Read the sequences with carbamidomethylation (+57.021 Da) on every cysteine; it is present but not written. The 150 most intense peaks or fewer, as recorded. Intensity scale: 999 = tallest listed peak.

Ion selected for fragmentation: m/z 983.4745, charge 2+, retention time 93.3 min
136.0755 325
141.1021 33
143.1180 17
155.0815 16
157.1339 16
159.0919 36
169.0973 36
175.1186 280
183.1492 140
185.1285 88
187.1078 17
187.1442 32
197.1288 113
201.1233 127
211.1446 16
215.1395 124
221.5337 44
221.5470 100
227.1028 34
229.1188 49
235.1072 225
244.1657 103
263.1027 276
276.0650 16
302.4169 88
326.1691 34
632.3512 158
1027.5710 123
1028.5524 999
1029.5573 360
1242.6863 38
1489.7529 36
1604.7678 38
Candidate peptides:
#1 DFVN(+0.98)CSTLPALN(+0.98)LASWR (85%)
Modified residues: deamidation on N4 and deamidation on N12; Molecular formula: C87H132N22O28S; Theoretical neutral mass: 1964.9302 Da; Mass error: +2.2 ppm; Share of listed intensity explained: 78%; Backbone bonds with an ion: 7 of 16; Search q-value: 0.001; Protein: Myeloperoxidase (MPO, P05164); Position in protein: 726-742; Species: Homo sapiens
Annotated peaks: y1 = 175.1186, y5 = 632.3512, y9 = 1028.5524, y11 = 1242.6863, y13 = 1489.7529, y14 = 1604.7678, b2 = 263.1027, a2 = 235.1072, PA-CO internal = 141.1021, AL-CO internal = 157.1339, PA internal = 169.0973, LP-CO internal = 183.1492, AL internal = 185.1285, TL-CO internal = 187.1442, TL-H2O internal = 197.1288, LN(+0.98)-CO internal = 201.1233, LP internal = 211.1446, TL internal = 215.1395, LN(+0.98) internal = 229.1188, N(+0.98)C internal = 276.0650, W immonium = 159.0919, y9 13C = 1029.5573

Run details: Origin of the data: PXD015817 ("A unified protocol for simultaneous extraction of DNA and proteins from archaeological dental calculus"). The sample was obtained from Homo sapiens. Calculus UV irradiated, milled and subsampled; proteins extracted with the unified DNA/protein protocol or modified FASP from 2 or 10 mg; tryptic digests run by nanoLC-MS/MS on a Q Exactive HF with an ACQUITY UPLC M-Class system. Proteolysis: trypsin.